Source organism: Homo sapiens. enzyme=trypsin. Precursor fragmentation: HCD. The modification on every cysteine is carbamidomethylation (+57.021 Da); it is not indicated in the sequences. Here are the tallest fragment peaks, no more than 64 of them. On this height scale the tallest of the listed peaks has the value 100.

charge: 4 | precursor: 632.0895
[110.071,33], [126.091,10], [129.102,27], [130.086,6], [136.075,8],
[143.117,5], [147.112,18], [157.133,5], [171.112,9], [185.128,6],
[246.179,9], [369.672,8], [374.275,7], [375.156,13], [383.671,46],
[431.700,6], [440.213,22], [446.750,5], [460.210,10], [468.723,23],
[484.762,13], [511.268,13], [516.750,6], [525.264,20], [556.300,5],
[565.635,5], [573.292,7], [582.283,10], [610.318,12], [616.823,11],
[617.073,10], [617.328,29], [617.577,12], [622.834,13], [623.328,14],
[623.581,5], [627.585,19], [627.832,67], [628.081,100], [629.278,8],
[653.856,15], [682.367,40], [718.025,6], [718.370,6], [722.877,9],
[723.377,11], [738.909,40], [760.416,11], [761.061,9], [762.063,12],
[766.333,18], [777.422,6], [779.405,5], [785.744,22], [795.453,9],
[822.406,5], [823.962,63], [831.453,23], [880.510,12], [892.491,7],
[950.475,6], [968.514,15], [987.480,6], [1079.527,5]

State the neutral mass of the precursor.
With 1.00728 as the proton mass, (m/z − 1.00728) × 4 = 2524.329 Da.

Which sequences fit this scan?
(+42.01)-KAEEEHLGILGPQLHADVGDKVK (0.99)

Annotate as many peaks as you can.
p-NH3++++ isotope at 628.08; p-NH3++++ at 627.83; y16++ at 823.96; b6++ at 383.67; y14++ at 738.91; y13++ at 682.37; imm. H at 110.07; y1-H2O+ at 129.10; b8++ at 468.72; y8+ at 831.45; y22+++ at 785.74; b7++ at 440.21; b9++ at 525.26; p-H2O++++ at 627.59; b6+ at 766.33; y1+ at 147.11; y12++ at 653.86; y9+ at 968.51; b6-NH3++ at 375.16; y9++ at 484.76; b11++ at 610.32; y17++ at 880.51; y21+++ at 762.06; b13++ isotope at 723.38; y7+ at 760.42; b8-NH3++ at 460.21; b1+ at 171.11; y15++ at 795.45; y2+ at 246.18; b13++ at 722.88; b5+ at 629.28; y3+ at 374.28; b10-NH3++ at 573.29; b9-NH3++ at 516.75; y1-NH3+ at 130.09; b20+++ at 718.03; b7-NH3++ at 431.70; a1+ at 143.12; b15+++ at 565.64